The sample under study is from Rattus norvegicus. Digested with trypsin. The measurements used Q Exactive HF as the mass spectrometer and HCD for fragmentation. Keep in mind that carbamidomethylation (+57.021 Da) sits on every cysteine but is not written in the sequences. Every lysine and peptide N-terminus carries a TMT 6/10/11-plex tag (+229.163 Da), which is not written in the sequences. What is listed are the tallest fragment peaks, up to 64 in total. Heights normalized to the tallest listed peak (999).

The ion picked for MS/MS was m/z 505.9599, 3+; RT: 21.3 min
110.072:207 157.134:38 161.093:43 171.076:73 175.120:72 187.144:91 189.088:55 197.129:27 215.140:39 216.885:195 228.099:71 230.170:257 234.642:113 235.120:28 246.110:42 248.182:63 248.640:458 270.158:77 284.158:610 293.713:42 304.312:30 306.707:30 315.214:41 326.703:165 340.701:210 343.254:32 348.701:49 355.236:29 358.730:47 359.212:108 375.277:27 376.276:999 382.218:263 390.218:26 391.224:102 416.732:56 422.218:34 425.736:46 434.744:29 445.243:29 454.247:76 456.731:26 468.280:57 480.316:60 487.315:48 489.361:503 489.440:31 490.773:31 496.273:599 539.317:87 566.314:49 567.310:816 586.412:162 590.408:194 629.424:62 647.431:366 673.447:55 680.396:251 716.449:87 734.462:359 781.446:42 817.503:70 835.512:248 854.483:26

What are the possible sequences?
#1 IHSEM(ox)SPLK | 99%

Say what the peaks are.
376.276 y1, 489.361 y2, 586.412 y3, 293.713 y3(2+), 673.447 y4, 343.254 b1, 480.316 b2, 348.701 b4(2+), 422.218 b5(2+), 456.731 b6-18(2+), 110.072 H immonium, 230.170 whole tag
Likely also present: EHALTSGTIK/3 at m/z 505.64, with 496.273 b2, 567.310 b3, 590.408 y3, 647.431 y4, 680.396 b4, 734.462 y5, 781.446 b5, 835.512 y6